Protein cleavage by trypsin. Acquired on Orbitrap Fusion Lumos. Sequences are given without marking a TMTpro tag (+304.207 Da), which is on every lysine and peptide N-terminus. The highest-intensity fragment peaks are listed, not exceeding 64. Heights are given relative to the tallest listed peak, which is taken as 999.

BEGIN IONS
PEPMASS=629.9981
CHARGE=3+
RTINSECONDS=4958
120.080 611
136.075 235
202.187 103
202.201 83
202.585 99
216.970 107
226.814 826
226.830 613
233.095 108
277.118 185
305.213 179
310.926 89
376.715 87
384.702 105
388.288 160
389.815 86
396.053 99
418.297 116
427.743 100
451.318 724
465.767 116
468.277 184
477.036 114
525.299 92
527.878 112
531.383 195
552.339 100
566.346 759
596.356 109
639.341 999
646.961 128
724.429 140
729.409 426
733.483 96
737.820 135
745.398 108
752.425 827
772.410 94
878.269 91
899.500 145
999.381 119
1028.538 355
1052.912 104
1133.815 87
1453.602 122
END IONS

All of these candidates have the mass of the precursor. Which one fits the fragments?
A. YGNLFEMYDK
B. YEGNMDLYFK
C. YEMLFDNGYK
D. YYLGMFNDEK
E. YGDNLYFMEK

YGNLFEMYDK, choice A. In terms of matched b and y ions, the counts are 9 for A, 2 for B, 2 for C, 2 for D and 3 for E.

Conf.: near certain
Peak assignments: 451.318 y1; 566.346 y2; 729.409 y3; 468.277 b1; 525.299 b2; 639.341 b3; 752.425 b4; 899.500 b5; 1028.538 b6; 724.429 a4; 277.118 int. FE; 120.080 immonium F; 136.075 immonium Y; 305.213 tag ion